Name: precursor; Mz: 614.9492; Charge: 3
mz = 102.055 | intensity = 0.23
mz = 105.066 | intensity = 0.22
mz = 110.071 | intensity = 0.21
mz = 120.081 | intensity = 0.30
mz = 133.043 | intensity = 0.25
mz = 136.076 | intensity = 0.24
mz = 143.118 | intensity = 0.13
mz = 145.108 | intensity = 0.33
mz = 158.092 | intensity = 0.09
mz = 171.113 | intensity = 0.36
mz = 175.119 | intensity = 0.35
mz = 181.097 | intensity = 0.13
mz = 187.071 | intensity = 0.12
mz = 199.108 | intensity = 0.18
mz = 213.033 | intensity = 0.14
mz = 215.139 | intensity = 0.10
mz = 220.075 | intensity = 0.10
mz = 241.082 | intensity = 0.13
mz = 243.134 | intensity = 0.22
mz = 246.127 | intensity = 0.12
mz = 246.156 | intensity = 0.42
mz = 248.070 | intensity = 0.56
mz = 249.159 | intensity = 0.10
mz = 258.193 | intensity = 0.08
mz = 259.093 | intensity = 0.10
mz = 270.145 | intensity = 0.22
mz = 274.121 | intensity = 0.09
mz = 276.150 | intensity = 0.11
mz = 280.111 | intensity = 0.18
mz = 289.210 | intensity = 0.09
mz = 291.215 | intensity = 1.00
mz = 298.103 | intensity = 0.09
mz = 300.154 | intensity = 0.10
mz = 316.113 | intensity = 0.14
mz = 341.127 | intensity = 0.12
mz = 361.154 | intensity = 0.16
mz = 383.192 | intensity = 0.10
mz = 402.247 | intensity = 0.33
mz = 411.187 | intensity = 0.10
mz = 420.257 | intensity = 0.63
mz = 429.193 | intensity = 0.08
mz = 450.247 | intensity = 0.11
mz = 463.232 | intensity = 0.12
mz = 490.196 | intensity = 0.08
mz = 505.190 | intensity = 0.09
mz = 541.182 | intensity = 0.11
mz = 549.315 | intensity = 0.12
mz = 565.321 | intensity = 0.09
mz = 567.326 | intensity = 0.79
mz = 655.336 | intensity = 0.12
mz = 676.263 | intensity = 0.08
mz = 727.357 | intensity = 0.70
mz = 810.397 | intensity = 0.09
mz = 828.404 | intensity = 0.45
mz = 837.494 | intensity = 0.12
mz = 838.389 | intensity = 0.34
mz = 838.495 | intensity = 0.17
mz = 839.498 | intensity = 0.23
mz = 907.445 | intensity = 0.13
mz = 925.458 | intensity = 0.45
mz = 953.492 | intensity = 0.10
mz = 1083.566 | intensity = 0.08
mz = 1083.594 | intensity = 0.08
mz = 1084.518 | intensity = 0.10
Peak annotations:
- 291.215: y1
- 420.257: y2
- 567.326: y3
- 727.357: y4
- 828.404: y5
- 925.458: y6
- 463.232: y6++
- 248.070: b2
- 361.154: b3
- 490.196: b4
- 676.263: b6
- 402.247: y2-H2O
- 549.315: y3-H2O
- 810.397: y5-H2O
- 907.445: y6-H2O
- 220.075: a2
- 143.118: internal-GL-CO
- 171.113: internal-GL
- 181.097: internal-PT-H2O
- 187.071: internal-EG
- 199.108: internal-PT
- 215.139: internal-LE-CO
- 241.082: internal-EE-H2O
- 243.134: internal-LE
- 246.127: internal-C[+57.0215]L-CO
- 259.093: internal-EE
- 274.121: internal-C[+57.0215]L
- 298.103: internal-EEG-H2O
- 300.154: internal-EGL
- 316.113: internal-EEG
- 102.055: imm. E
- 120.081: imm. F
- 133.043: imm. C(cam)
- 145.108: intact tag
Proposed sequence: SC[+57.0215]LEEGLEPTC[+57.0215]FEK[+144.1021], 99%
Modifications: carbamidomethylation on C2, carbamidomethylation on C11 and an iTRAQ 4-plex tag on K14 | Elemental formula: C75[13C]3H123N18[15N]O28S2 | Calculated monoisotopic mass: 1841.8297 Da | Backbone bonds with an ion: 10 of 13 | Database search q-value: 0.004 | Species: Mus musculus | Observed mass: 1841.826 Da | Residues whose order the peaks leave open: S1-C2, E5-G6, L7-E8

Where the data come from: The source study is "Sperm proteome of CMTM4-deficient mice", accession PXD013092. Species of origin: Mus musculus. Protease used: trypsin. The experiment used Q Exactive as its mass spectrometer.